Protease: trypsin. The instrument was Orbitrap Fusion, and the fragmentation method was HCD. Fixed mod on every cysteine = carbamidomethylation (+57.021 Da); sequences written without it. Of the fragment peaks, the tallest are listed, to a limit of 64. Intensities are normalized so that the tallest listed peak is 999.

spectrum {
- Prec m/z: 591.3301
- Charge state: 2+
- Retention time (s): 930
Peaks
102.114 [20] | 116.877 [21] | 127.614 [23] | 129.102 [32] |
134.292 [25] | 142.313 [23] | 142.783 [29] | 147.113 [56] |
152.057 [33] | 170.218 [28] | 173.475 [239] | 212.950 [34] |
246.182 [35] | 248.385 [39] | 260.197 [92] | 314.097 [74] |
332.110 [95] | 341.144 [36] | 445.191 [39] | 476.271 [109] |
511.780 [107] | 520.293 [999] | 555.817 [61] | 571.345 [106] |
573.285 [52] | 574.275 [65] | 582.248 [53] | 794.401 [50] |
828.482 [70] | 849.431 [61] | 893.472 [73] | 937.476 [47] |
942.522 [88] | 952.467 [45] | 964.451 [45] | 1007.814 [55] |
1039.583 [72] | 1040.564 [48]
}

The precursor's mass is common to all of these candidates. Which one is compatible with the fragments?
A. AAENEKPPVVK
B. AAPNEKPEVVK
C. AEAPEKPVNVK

B
Matches (b and y ions) = 5 for A, 8 for B and 3 for C.

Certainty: 99%
Annotation: 147.113 (y1); 246.182 (y2); 571.345 (y5); 828.482 (y7); 942.522 (y8); 1039.583 (y9); 520.293 (y9^2+); 555.817 (y10^2+); 129.102 (y1-H2O); 511.780 (y9-NH3^2+); 341.144 (PNE internal)